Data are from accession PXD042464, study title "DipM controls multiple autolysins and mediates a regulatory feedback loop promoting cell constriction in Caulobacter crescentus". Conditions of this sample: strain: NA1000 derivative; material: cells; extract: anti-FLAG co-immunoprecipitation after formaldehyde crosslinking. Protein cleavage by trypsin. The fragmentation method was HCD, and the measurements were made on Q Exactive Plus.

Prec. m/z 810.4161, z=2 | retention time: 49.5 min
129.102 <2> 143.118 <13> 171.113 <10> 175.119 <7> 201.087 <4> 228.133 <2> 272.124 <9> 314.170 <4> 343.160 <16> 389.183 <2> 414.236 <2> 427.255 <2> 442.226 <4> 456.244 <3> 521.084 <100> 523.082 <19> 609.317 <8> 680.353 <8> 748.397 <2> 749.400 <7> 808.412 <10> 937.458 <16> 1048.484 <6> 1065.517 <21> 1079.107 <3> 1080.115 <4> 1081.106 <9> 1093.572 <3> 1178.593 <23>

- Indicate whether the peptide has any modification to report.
  The answer is no.

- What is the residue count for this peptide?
  15 residues in total.

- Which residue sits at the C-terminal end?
  Arginine, written R.

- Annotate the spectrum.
  175.119 y1, 609.317 y5, 680.353 y6, 808.412 y7, 937.458 y8, 1065.517 y9, 1178.593 y10, 171.113 b2, 228.133 b3, 343.160 b4, 442.226 b5, 1048.484 y9-NH3, 143.118 a2, 414.236 a5, 272.124 internal VGD, 456.244 internal DVLQ

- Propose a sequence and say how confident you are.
  AVGDVLQEQAGFMVR (confident, 99%)

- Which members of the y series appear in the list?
  y1, y5, y6, y7, y8, y9 and y10.